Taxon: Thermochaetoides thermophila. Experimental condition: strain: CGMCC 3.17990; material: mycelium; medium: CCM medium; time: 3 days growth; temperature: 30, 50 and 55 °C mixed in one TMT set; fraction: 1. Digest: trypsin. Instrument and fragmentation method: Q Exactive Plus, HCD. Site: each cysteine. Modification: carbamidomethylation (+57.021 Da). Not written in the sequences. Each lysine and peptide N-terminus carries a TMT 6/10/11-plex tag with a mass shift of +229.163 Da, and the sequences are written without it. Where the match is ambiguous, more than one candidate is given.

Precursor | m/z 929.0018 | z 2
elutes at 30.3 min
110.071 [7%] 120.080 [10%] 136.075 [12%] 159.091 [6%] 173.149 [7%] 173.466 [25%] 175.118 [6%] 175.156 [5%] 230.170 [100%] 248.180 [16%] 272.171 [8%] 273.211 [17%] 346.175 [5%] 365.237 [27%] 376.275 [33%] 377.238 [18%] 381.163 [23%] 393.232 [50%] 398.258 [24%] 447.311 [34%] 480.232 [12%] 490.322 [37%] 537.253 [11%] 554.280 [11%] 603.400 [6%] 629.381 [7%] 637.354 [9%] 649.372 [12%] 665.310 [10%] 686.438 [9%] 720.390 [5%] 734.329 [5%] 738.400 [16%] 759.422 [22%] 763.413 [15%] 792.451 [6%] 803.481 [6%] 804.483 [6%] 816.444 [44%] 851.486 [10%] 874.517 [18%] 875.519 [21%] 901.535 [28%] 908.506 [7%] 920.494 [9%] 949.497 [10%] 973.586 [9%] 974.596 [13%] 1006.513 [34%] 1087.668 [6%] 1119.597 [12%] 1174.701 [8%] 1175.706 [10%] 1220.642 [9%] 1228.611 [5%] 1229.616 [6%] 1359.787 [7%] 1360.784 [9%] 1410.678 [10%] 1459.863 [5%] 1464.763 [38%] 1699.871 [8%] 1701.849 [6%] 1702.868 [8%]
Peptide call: YPFTIGWNSDAK
Confidence in the match: 0.99
PTMs: only the fixed ones
Calculated mass: 1855.9874 Da
Mass error: +0.9 ppm
Source protein: Dolichyl-diphosphooligosaccharide--protein glycosyltransferase subunit 1 (CTHT_0057180, G0SCG8)
Protein positions: 336-347
Organism: Chaetomium thermophilum
Order not fixed by the main ion series: P2-F3, S9-D10
Assigned peaks: 376.275 [y1], 447.311 [y2], 649.372 [y4], 763.413 [y5], 949.497 [y6], 1006.513 [y7], 1119.597 [y8], 1220.642 [y9], 1464.763 [y11], 393.232 [b1], 637.354 [b3], 738.400 [b4], 851.486 [b5], 908.506 [b6], 1410.678 [b10], 720.390 [b4-H2O], 365.237 [a1], 920.494 [p-NH3++], 346.175 [int(PFT)], 120.080 [Imm-F], 136.075 [Imm-Y], 159.091 [Imm-W], 230.170 [tag ion]